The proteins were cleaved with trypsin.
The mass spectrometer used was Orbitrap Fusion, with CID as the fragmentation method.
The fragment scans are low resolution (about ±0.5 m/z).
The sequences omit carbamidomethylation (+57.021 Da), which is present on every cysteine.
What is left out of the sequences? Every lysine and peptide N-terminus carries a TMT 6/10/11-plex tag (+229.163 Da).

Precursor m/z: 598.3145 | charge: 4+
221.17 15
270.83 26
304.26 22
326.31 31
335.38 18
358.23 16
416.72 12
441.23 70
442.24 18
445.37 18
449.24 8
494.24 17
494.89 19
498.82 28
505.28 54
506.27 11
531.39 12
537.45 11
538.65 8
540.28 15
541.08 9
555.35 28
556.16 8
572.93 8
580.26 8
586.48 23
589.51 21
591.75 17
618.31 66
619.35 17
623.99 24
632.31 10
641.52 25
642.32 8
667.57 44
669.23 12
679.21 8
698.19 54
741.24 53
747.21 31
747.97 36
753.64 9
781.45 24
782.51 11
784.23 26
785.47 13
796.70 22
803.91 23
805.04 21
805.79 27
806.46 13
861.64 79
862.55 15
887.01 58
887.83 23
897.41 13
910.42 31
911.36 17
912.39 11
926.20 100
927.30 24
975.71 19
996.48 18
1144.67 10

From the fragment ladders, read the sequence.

The neutral mass is 2389.229 Da for the 4+ precursor at m/z 598.3145.

y ions, from the C-terminus, starting at water plus a proton (19.018):
y2 304.26: +285.24 = tentatively E + R, or V + W, order unknown
y3 441.23: +136.97 = H
y4 540.28: +99.05 = V
y5 669.23: +128.95 = E
y6 784.23: +115.00 = D
y7 897.41: +113.18 = L/I
y8 996.48: +99.07 = V
Delta mass, final y ion to intact peptide (MH+): 1393.76 = residues not identified by this step

b ladder from the N-terminus, baseline proton = 1.007:
b1 358.23: +357.22 = Q with the terminal +229.16
b2 505.28: +147.05 = F
b3 618.31: +113.03 = L/I
b4 781.45: +163.14 = Y
b5 910.42: +128.97 = E
b7 1144.67: +234.25 = tentatively A + Y, or F + S, or H + P, or M(+15.99) + S, order unknown

b 1144.67 plus y 996.48 differs from the neutral mass plus two protons by 250.09 = tentatively H + L/I, or S + Y, order unknown

The steps fix QFLYE(234.25 Da)(250.09 Da)VLDEVH(285.24 Da), where a mass stands for residues that they leave open. L = Leu or Ile.

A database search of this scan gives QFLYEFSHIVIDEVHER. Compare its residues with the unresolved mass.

- FS: calculated 234.100, observed 234.25
- HI: calculated 250.143, observed 250.09
- ER: calculated 285.144, observed 285.24
Calculated mass 2389.227 Da; observed 2389.229 Da.

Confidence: 99%
Explained peaks:
ion	m/z
y3^2	221.17
y4^2	270.83
y2	304.26
y5^2	335.38
b1	358.23
y3	441.23
y3 13C	442.24
y7^2	449.24
y8^2	498.82
b2	505.28
b2 13C	506.27
y4	540.28
y9^2	555.35
b7^2	572.93
b3	618.31
b3 13C	619.35
y10^2	623.99
b8-18^2	632.31
b8^2	641.52
y11^2	667.57
y5	669.23
b9^2	698.19
y12^2	741.24
b10^2	747.21
b4	781.45
b4 13C	782.51
y6	784.23
b11^2	803.91
b12^2	861.64
y14^2	887.01
y7	897.41
b5	910.42
b5 13C	911.36
b13^2	926.20
b14^2	975.71
y8	996.48
b7	1144.67